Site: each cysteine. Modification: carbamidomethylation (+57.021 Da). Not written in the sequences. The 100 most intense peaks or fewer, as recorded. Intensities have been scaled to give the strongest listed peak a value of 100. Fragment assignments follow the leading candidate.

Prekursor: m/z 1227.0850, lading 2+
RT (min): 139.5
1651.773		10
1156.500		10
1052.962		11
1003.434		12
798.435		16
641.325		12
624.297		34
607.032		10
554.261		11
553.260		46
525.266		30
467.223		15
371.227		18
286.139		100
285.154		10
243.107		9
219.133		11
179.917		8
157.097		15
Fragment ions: 219.13: y2 +SL | 798.44: y7 | 157.10: b2 +VG | 286.14: b3 +E | 641.33: b7 | 553.26: b6-17 | 624.30: b7-17 | 1003.43: b10-17 | 1052.96: b19-17^2 | 243.11: internal-GNA | 285.15: internal-IGN | 467.22: internal-HTEV | 554.26: b6-17 isotope
Peptide matches:
1) VGEIGNAYDTM(ox)DM(ox)LLHTEVISL 60%
Neutral mass: 2452.155 Da

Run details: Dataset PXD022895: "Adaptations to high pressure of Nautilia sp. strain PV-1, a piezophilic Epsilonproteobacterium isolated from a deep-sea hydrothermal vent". Sample species: Nautilia sp. PV-1. Conditions of this sample: strain: PV-1; material: cells; genome: NZ_CP026530. Proteins were digested with trypsin. The mass spectrometer used for acquisition was Q Exactive HF.